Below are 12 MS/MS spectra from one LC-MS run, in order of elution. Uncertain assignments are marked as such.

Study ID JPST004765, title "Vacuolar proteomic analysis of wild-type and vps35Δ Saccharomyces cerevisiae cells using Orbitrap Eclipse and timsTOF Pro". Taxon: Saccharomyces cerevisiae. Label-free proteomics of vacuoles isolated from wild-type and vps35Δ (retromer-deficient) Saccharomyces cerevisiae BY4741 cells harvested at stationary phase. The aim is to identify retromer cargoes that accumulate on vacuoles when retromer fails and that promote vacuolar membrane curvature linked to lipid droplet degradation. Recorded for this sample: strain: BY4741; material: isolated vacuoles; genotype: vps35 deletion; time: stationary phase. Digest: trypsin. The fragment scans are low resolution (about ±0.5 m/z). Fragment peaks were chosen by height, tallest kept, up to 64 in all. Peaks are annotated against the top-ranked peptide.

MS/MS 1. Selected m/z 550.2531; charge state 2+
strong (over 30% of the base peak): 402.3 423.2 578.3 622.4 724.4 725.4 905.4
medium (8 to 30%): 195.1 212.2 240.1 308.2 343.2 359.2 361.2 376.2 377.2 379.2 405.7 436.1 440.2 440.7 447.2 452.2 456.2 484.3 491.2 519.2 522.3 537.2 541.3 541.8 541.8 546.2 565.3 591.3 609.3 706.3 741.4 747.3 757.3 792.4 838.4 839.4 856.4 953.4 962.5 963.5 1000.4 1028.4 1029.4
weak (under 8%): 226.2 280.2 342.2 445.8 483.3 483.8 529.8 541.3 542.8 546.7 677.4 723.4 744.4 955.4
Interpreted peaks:
ion	m/z
y3	376.2
y4	491.2
y5	578.3
y6	677.4
y7	792.4
y8	905.4
y9	962.5
b2	195.1
b3	308.2
b4	423.2
b5	522.3
b6	609.3
b7	724.4
b8	838.4
b9	953.4
y3-NH3	359.2
b6-H2O	591.3
b7-H2O	706.3
a3	280.2
p-H2O++	541.3
b7 isotope	725.4
b8 isotope	839.4
y9 isotope	963.5
Sequences that fit:
  HGIDVSDNN[Deamidated]K (prob. 0.85)
  HGIDVSDN[Deamidated]NK (prob. 0.15)
Too few site-determining ions to place the modification firmly.
Theoretical neutral mass: 1098.4942 Da; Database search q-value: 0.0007; Protein: Endoplasmic reticulum chaperone BiP (KAR2, P16474); Order taken from the database: none

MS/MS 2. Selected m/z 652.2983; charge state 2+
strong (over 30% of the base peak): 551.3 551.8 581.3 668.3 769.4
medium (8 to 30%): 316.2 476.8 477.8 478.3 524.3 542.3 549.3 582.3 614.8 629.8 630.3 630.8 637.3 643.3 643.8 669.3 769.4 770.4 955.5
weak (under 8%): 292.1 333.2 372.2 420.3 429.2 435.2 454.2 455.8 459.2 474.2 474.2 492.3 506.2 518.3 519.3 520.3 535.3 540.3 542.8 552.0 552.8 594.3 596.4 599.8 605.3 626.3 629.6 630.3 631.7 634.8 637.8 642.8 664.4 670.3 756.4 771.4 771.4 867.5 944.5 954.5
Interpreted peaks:
ion	m/z
y4	524.3
y5	581.3
y6	668.3
y7	769.4
y8	954.5
y8++	477.8
y9++	551.3
b4	535.3
y4-H2O	506.2
y9-H2O++	542.3
b4-NH3	518.3
p-H2O++	643.3
y5 isotope	582.3
y7 isotope	770.4
Sequences that fit:
  SDFK[Carbamidomethyl]TSGYADR (prob. 0.75)
  something else (prob. 0.25)

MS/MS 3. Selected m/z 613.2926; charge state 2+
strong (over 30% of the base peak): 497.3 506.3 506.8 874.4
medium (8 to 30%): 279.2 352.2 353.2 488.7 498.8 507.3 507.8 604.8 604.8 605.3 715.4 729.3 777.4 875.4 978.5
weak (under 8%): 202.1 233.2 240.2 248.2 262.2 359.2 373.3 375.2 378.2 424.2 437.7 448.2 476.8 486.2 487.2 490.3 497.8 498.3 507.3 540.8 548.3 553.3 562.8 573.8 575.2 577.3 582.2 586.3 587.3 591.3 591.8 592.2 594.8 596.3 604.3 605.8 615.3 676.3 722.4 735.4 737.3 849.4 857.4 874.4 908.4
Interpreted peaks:
ion	m/z
y2	248.2
y5	548.3
y7	777.4
y8	874.4
y9++	506.3
b3	352.2
b7	735.4
b8	849.4
b9	978.5
y8-NH3	857.4
y9-H2O++	497.3
y8 isotope	875.4
Sequences that fit:
  TIHPNDGNETK (prob. 0.99)
Theoretical neutral mass: 1224.5735 Da; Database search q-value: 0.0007; Protein: GTP-binding protein YPT52 (YPT52, P36018); Specificity: one end was not made by the enzyme; Order taken from the database: T1-I2, N5-D6, T10-K11

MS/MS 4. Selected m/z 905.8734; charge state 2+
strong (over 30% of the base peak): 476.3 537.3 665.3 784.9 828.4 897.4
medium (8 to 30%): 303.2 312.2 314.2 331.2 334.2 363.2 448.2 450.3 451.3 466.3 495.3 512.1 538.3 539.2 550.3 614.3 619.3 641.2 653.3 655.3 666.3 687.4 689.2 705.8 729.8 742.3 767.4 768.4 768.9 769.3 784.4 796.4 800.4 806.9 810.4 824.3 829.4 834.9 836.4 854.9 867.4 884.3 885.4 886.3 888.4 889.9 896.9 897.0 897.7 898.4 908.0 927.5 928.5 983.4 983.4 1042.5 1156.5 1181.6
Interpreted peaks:
ion	m/z
y4	450.3
y5	537.3
y6	665.3
y7	828.4
y8	927.5
y9	1042.5
y13++	784.4
y14++	834.9
b4	331.2
b7	769.3
b8	884.3
b9	983.4
y7-H2O	810.4
b5-H2O	476.3
a4	303.2
a5	466.3
p-H2O++	896.9
y5 isotope	538.3
y7 isotope	829.4
y8 isotope	928.5
Sequences that fit:
  AATSYC[Carbamidomethyl]N[Deamidated]DVYQSDSTK (prob. 0.25)
  something else (prob. 0.75)

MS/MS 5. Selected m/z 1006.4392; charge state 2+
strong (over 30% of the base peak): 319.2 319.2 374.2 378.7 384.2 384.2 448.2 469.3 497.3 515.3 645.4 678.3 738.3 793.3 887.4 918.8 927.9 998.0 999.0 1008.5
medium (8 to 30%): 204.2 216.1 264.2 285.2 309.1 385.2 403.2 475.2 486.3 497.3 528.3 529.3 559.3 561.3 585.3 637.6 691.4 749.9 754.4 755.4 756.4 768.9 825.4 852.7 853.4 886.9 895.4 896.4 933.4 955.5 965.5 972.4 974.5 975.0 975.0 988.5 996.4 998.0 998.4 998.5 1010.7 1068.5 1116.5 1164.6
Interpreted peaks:
ion	m/z
y2	204.2
y3	319.2
y4	448.2
y5	561.3
y10	1068.5
b3	216.1
b6	515.3
b9	887.4
b4-H2O	285.2
b5-H2O	384.2
b6-H2O	497.3
b8-H2O	754.4
b8-NH3	755.4
a5	374.2
Sequences that fit:
  SAGSVIEQDGSSGM[Oxidation]EIEN[Deamidated]GK (prob. 0.85)
  something else (prob. 0.15)
Theoretical neutral mass: 2010.8688 Da; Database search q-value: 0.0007; Protein: Manganese transporter SMF1 (SMF1, P38925); Order taken from the database: S1-G3, S4-I6, E7-D9, S11-E15, G19-K20

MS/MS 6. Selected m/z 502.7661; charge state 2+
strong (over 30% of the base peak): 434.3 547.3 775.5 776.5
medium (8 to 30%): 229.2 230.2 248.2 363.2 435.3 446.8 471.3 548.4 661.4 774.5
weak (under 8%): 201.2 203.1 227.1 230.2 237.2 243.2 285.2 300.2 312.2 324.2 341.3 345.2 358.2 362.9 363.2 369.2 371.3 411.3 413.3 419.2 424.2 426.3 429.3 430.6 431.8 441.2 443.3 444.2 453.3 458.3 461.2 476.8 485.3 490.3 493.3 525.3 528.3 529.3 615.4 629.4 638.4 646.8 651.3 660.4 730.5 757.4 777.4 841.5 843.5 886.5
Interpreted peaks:
ion	m/z
y2	248.2
y3	363.2
y4	434.3
y5	547.3
y6	660.4
y7	775.5
b2	230.2
b4	458.3
y8-NH3	886.5
b4-NH3	441.2
b8-NH3	841.5
y4 isotope	435.3
y5 isotope	548.4
y7 isotope	776.5
Sequences that fit:
  TQN[Deamidated]IIADTK (prob. 0.90)
  TQ[Deamidated]NIIADTK (prob. 0.05)
Too few site-determining ions to place the modification firmly.
Theoretical neutral mass: 1003.5186 Da; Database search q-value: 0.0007; Protein: Aminopeptidase Y (APE3, P37302); Order taken from the database: T1-Q2, T8-K9

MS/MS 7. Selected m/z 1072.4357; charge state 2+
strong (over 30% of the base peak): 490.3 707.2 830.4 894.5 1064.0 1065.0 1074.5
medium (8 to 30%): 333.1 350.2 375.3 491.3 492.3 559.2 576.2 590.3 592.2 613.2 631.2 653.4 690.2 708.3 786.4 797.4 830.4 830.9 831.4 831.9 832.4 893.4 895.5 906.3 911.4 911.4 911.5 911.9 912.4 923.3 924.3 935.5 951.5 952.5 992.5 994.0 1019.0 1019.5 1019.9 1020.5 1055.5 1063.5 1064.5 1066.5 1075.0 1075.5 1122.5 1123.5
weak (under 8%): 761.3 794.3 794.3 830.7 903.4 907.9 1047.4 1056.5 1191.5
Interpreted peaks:
ion	m/z
y3	375.3
y4	490.3
y5	653.4
y7	797.4
y8	894.5
y9	951.5
y11	1122.5
y19++	992.5
b3	333.1
b5	576.2
b6	707.2
b7	794.3
b8	923.3
y10-H2O	1047.4
b5-NH3	559.2
b6-NH3	690.2
b8-NH3	906.3
p-H2O++	1063.5
y4 isotope	491.3
y8 isotope	895.5
y9 isotope	952.5
Sequences that fit:
  C[Carbamidomethyl]N[Deamidated]GQDMSEVGNGPGSYDISR (prob. 0.75)
  C[Carbamidomethyl]NGQ[Deamidated]DMSEVGNGPGSYDISR (prob. 0.10)
Too few site-determining ions to place the modification firmly.
Protein: Iron transporter FTH1 (FTH1, P38310)

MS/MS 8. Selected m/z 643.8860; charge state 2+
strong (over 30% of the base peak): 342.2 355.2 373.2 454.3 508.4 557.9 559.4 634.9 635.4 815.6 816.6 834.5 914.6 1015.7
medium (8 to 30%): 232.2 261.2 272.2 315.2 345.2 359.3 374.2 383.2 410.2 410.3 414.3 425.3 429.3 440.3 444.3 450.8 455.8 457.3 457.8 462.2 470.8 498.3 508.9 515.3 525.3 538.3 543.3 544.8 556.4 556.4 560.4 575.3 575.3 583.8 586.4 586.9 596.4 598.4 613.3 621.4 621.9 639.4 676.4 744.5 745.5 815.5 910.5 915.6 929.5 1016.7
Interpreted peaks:
ion	m/z
y3	359.3
y5	559.4
y6	744.5
y7	815.6
y8	914.6
y8++	457.8
y9	1015.7
y9++	508.4
y10++	557.9
y11++	586.4
b3	272.2
b4	373.2
b6	543.3
b8	815.5
b4-H2O	355.2
b5-H2O	454.3
b6-H2O	525.3
b9-H2O	910.5
a4	345.2
a5	444.3
p-H2O++	634.9
b4 isotope	374.2
y5 isotope	560.4
y7 isotope	816.6
y8 isotope	915.6
y9 isotope	1016.7
Sequences that fit:
  DGVTVAK[Carbamidomethyl]SIVLK (prob. 0.85)
  something else (prob. 0.15)
Theoretical neutral mass: 1285.7606 Da; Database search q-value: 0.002; Protein: Heat shock protein 60, mitochondrial (HSP60, P19882); Order taken from the database: V10-K12

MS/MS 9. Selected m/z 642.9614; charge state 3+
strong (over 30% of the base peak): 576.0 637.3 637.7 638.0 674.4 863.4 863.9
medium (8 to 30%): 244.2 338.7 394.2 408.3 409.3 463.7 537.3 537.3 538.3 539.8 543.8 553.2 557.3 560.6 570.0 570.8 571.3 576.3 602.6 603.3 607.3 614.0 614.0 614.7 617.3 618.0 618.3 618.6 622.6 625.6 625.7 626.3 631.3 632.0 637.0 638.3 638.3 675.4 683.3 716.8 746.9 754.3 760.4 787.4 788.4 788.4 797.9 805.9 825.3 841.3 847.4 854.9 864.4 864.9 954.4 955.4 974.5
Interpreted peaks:
ion	m/z
y3	408.3
y4	537.3
y5	674.4
y6	787.4
y8++	543.8
y13++	805.9
y14++	863.4
y14+++	576.0
b7	754.3
b8	841.3
b9	954.4
b13++	760.4
p-H2O+++	637.3
y5 isotope	675.4
y6 isotope	788.4
Sequences that fit:
  SNN[Deamidated]GNHESLWIHEFNK (prob. 0.90)
  SNNGN[Deamidated]HESLWIHEFNK (prob. 0.10)
Too few site-determining ions to place the modification firmly.
Theoretical neutral mass: 1925.8656 Da; Protein: Ribonuclease T2-like (RNY1, Q02933); Order taken from the database: S1-N2, G4-E7, F14-K16

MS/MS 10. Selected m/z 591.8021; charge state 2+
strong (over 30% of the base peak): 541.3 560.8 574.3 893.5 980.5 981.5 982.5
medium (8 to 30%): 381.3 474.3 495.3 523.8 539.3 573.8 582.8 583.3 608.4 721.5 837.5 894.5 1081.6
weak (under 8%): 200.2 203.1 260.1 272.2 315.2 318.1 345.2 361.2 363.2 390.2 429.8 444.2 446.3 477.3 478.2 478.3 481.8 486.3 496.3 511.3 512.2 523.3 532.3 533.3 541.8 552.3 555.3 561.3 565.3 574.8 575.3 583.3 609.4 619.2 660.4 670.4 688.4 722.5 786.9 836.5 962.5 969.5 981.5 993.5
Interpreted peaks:
ion	m/z
y3	381.3
y4	495.3
y5	608.4
y6	721.5
y7	836.5
y8	893.5
y9	980.5
y10	1081.6
y10++	541.3
b2	203.1
b6	575.3
b7	688.4
y3-H2O	363.2
y4-H2O	477.3
y9-H2O	962.5
b3-H2O	272.2
b5-H2O	444.2
b7-H2O	670.4
a7	660.4
p-H2O++	582.8
y4 isotope	496.3
y5 isotope	609.4
y6 isotope	722.5
y8 isotope	894.5
y9 isotope	981.5
Sequences that fit:
  TTSGDLLNSFK (prob. 0.99)
Theoretical neutral mass: 1181.5928 Da; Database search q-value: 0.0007; Protein: Target of rapamycin complex 1 subunit KOG1 (KOG1, P38873); Specificity: one end was not made by the enzyme; Order taken from the database: S9-K11

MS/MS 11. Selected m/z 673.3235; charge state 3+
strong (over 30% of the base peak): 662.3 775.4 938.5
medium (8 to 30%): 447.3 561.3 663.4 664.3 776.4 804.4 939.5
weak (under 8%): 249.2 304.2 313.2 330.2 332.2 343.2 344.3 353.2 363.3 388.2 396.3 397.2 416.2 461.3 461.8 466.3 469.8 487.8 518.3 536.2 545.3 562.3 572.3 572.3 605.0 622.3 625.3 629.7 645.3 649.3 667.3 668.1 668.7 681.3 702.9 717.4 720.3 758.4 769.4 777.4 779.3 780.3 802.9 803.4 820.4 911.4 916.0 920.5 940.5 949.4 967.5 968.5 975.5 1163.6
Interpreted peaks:
ion	m/z
y3	332.2
y4	447.3
y5	561.3
y6	662.3
y7	775.4
y8	938.5
y14++	802.9
b4	343.2
b6	545.3
b8	717.4
b9	804.4
b10	967.5
b12++	622.3
y6-NH3	645.3
y7-NH3	758.4
y8-H2O	920.5
b5-H2O	396.3
b10-H2O	949.4
y5 isotope	562.3
y6 isotope	663.4
y8 isotope	939.5
b10 isotope	968.5
Sequences that fit:
  AVATAMN[Deamidated]GSYLYITNDQGK (prob. 0.95)
Theoretical neutral mass: 2016.9463 Da; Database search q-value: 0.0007; Protein: Vacuolar protein sorting/targeting protein VPS10 (PEP1, P32319); Order taken from the database: A1-T4, N7-G8, Q17-K19

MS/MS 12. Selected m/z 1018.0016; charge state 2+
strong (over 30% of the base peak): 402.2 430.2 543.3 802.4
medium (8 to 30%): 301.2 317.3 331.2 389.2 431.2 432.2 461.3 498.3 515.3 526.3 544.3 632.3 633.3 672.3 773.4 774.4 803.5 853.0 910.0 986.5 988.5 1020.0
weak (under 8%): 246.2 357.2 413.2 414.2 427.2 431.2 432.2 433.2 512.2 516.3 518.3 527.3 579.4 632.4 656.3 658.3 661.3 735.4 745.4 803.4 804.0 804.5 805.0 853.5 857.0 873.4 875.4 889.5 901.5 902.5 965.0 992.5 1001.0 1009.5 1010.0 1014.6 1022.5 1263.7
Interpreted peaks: none
Sequences that fit: not identified